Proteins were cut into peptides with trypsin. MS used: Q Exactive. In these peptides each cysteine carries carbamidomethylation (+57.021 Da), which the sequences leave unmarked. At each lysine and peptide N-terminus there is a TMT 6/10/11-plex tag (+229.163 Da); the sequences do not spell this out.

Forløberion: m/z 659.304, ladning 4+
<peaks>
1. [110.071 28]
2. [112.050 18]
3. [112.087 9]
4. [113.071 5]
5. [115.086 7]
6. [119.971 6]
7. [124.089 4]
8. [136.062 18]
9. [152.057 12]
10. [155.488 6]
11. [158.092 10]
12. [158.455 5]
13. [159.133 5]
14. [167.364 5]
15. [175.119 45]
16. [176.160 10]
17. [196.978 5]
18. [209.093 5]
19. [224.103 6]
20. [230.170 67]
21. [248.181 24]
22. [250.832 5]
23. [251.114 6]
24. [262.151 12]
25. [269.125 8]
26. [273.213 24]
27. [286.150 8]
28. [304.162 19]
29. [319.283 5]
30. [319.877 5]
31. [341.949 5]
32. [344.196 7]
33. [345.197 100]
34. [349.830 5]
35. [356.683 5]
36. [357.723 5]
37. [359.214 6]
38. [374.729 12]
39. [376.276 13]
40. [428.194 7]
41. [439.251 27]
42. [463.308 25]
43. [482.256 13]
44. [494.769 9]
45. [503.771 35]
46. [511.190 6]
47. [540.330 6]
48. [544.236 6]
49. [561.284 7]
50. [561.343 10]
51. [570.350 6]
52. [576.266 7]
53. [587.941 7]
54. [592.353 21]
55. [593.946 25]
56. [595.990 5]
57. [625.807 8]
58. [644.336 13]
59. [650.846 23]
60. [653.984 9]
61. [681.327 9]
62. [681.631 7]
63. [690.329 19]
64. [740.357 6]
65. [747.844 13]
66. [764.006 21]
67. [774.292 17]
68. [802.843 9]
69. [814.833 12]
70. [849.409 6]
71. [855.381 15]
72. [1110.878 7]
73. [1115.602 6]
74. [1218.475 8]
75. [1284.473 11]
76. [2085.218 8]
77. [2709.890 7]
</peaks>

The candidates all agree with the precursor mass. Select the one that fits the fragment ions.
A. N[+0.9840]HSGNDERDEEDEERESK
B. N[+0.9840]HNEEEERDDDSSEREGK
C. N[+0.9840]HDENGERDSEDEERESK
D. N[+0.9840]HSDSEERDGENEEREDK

Answer: A, N[+0.9840]HSGNDERDEEDEERESK. Totals of matched b and y ions: 18 for A, 4 for B, 13 for C and 4 for D.

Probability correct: 99%
What each peak is:
110.071: imm. H
112.087: imm. R-NH3
230.170: cleaved tag
286.150: int. ER
345.197: b(1)
374.729: y(4)^2
376.276: y(1)
428.194: b(6)^2
439.251: y(5)^2
463.308: y(2)
482.256: b(2)
494.769: y(6)-H2O^2
503.771: y(6)^2
544.236: int. EERE
561.284: y(7)^2
592.353: y(3)
593.946: y(12)^3
625.807: y(8)^2
681.327: y(9)-H2O^2
690.329: y(9)^2
740.357: b(5)
747.844: y(10)^2
764.006: y(17)^3
814.833: b(12)^2
855.381: b(6)